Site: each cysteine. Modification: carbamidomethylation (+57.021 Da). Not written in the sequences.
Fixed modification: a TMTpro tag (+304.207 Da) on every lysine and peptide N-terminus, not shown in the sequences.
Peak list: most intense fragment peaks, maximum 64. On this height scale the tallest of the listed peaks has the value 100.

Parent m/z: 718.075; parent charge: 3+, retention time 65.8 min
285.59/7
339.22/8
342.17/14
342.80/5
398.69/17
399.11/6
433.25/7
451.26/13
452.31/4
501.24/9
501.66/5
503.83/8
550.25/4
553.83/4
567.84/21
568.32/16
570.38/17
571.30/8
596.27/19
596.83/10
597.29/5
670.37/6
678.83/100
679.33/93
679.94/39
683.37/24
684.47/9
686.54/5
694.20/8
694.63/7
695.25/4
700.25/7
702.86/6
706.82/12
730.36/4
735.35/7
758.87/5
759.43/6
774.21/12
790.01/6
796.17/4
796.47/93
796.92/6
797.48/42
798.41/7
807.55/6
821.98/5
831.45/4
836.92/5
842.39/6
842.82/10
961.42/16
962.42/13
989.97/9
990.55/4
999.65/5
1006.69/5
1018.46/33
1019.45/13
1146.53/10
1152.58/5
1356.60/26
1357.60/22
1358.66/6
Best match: AGHIIPLQGPGLTTTESR [very strong, 99%]
Mods: only the fixed ones; Molecular formula: C88[13C]7H159N25[15N]2O29; Calculated monoisotopic mass: 2151.1973 Da; Share of listed intensity explained: 55%; Backbone bonds with an ion: 10 of 17; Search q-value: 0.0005; Observed mass: 2151.203 Da; Residues the ladder does not order: A1-G2, P6-L7, P10-L12, T15-S17
Labelled peaks:
b(3)++	285.59
b(4)++	342.17
b(5)++	398.69
b(2)	433.25
y(10)-NH3++ or y(10)-H2O++	501.24
b(7)++	503.83
b(8)++	567.84
b(3)	570.38
b(3) M+1	571.30
b(9)++	596.27
y(13)++	678.83
b(4)	683.37
b(4) M+1	684.47
y(6)	694.20
y(14)++	735.35
b(5)	796.47
b(14)-H2O++	821.98
b(14)++	831.45
y(9)	961.42
b(17)++	989.97
b(7)	1006.69
y(10)	1018.46
y(10) M+1	1019.45
y(11)	1146.53
y(13)	1356.60
y(13) M+1	1357.60

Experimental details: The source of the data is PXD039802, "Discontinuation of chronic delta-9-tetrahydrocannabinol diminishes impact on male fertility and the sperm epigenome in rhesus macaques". Sample species: Macaca mulatta. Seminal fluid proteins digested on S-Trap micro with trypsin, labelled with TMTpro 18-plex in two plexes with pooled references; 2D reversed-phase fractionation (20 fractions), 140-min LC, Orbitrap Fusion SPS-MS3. Recorded for this sample: run type: fraction series; material: seminal fluid; mixed conditions: pre-THC, moderate THC, heavy THC and post-discontinuation samples plus pooled reference. Digestion protease: trypsin. Instrument for these spectra: Orbitrap Fusion. Fragment m/z values are accurate only to about 0.5.